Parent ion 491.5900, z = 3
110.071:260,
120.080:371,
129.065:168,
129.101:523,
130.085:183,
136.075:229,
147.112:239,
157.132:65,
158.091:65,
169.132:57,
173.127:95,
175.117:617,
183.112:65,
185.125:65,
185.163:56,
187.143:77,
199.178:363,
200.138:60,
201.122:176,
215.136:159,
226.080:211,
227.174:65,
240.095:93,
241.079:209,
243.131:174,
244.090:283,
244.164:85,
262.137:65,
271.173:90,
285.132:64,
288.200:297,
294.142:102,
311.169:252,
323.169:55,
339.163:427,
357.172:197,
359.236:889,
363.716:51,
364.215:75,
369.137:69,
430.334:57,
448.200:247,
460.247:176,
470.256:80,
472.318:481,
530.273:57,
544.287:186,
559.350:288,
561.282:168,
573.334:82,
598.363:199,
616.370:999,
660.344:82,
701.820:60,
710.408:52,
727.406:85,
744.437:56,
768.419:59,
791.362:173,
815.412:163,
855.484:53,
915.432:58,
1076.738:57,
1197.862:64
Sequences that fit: {"ENLLEEQGSIALR via the M+1 peak": "80%", "ENLLEEQ(deam)GSIALR": "5%"}
From protein: Spectrin alpha chain, non-erythrocytic 1 (SPTAN1, Q13813); Residues: 1033-1045; Measured neutral mass: 1471.748 Da (M+1 peak)
Fragment annotation (top candidate):
internal-IA-CO	157.132
y1-NH3	158.091
internal-SI-CO	173.127
y1	175.117
internal-SI-H2O	183.112
internal-IA	185.125
internal-LL-CO	199.178
internal-SI	201.122
internal-LE-CO	215.136
b2-H2O	226.080
internal-LL	227.174
internal-LE	243.131
b2	244.090
y2-NH3	271.173
y2	288.200
b3-H2O	339.163
b3	357.172
y3	359.236
y7-H2O(2+)	363.716
y7-H2O(2+) M+1	364.215
b4	470.256
y4	472.318
y5	559.350
y6-H2O	598.363
y6	616.370
y7-NH3	727.406

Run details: Material from Homo sapiens was analysed. Proteins were proteolysed with trypsin. The spectra were recorded with HCD fragmentation.